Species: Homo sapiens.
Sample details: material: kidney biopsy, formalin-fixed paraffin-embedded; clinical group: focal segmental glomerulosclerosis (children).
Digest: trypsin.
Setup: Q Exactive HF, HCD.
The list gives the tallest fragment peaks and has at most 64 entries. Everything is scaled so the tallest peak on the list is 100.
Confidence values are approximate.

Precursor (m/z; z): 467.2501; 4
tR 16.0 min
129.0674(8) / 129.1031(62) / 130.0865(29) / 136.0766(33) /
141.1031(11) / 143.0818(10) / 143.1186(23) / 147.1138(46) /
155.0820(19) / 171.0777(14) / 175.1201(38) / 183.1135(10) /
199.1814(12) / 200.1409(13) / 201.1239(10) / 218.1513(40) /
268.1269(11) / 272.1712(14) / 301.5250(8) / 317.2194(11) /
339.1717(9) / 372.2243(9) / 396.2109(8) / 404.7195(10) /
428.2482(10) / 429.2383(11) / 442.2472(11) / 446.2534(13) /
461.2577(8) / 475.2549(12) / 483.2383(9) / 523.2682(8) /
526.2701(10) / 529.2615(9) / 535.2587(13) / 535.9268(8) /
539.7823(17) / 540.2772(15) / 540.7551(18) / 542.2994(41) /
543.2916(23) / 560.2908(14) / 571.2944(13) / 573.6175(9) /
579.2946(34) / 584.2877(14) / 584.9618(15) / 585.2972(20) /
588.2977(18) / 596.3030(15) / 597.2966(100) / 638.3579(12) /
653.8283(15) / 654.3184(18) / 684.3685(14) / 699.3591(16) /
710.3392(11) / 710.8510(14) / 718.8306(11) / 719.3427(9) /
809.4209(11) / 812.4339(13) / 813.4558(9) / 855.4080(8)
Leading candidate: IIK(me2)DGEQHEDLNEVAK, probability 0.75; else something else, probability 0.25
Fragment ions: y1-H2O at 129.1031, y1-NH3 at 130.0865, y1 at 147.1138, a2 at 199.1814, y2-H2O at 200.1409, y2-NH3 at 201.1239, y2 at 218.1513, y3 at 317.2194, y4-H2O at 428.2482, y4-NH3 at 429.2383, y4 at 446.2534, b8^2 at 475.2549, b9^2 at 539.7823, y5-H2O at 542.2994, y15^3 at 584.9618, y15^3 isotope at 585.2972, b10-H2O^2 at 588.2977, b10^2 at 597.2966, b11^2 at 653.8283, b12^2 at 710.8510